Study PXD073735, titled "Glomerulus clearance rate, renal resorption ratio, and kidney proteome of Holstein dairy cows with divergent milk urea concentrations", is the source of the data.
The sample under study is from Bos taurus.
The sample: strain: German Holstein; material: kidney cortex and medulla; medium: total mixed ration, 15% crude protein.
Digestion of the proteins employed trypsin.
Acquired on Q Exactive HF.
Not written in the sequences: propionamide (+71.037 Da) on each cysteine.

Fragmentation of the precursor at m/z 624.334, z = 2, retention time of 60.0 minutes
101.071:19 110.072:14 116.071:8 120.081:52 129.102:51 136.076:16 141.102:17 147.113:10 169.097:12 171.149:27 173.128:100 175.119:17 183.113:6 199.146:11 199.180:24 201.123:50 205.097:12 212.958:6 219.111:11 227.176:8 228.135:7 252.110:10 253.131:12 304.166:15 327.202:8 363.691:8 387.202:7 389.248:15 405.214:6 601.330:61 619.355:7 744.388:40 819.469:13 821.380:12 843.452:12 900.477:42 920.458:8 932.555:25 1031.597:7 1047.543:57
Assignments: a2+ (173.13) | y5+ (601.33) | y9+ (1047.54) | Imm-F (120.08) | b2+ (201.12) | y8+ (900.48) | b7+ (744.39) | y1+ (175.12) | int. VFG (304.17) | y3+ (389.25) | int. FG (205.10) | y7+ (843.45) | y6-H2O++ (363.69) | b4-H2O+ (387.20) | b2-H2O+ (183.11) | b4+ (405.21)
Peptide call: TVFGVE(+14.02)PDLTR
Confidence: very likely
Next best: none
Modified residues: methylation on E6; Elemental formula: C56H90N14O18; Theoretical neutral mass: 1246.6558 Da; Explained intensity: 59%; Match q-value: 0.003; Protein match: Cytosolic non-specific dipeptidase (CNDP2, Q3ZC84); Position in protein: 403-413; Taxon: Bos taurus; Neutral mass: 1246.653 Da; Stretches of unproven order: T1-V2, V5-E6, L9-T10